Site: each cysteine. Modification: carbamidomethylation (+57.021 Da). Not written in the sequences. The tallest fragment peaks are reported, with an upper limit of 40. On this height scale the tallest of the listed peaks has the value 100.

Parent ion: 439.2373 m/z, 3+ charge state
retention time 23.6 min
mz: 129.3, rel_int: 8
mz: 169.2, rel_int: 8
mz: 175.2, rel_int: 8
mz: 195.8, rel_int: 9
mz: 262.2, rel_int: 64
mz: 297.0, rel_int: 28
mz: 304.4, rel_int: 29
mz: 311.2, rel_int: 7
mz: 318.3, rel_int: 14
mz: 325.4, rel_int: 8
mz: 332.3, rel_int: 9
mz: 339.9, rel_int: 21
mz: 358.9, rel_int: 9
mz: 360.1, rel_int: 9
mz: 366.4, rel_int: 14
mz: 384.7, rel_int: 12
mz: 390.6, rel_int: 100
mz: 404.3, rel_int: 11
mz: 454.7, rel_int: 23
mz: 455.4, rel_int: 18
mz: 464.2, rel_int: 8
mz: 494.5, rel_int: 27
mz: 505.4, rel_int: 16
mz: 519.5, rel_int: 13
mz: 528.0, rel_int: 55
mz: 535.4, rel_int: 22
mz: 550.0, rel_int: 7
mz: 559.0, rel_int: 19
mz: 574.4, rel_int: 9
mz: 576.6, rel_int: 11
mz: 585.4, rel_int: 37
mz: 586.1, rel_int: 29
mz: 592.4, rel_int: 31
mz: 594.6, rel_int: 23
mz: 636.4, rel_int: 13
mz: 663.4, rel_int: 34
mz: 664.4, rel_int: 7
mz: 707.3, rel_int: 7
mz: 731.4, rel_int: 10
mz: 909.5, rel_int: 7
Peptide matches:
1) QAEKPVASDSRK (leaning, 65%)
2) KQAEKPVASDSR (doubtful, 35%)
Fragment ions, assuming the first:
129.3  y1-H2O
195.8  y3++
297.0  y5++
311.2  b3-H2O
318.3  b6-H2O++
332.3  y6++
390.6  y3 or b11+++
464.2  b9++
494.5  y9++
505.4  y4
550.0  y10-H2O++
559.0  y10++
574.4  y5-H2O
585.4  b11++
592.4  y5
594.6  y11++
663.4  y6
664.4  y6 M+1
707.3  b7-NH3
909.5  b9-NH3

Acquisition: Taxon: Mus musculus. Experimental condition: material: heart ventricle lysate; treatment: anti-RyR2 antibody. Protein cleavage by trypsin. The instrument was LTQ Orbitrap Discovery, and the fragmentation method was CID. Fragment tolerance: 0.5 m/z.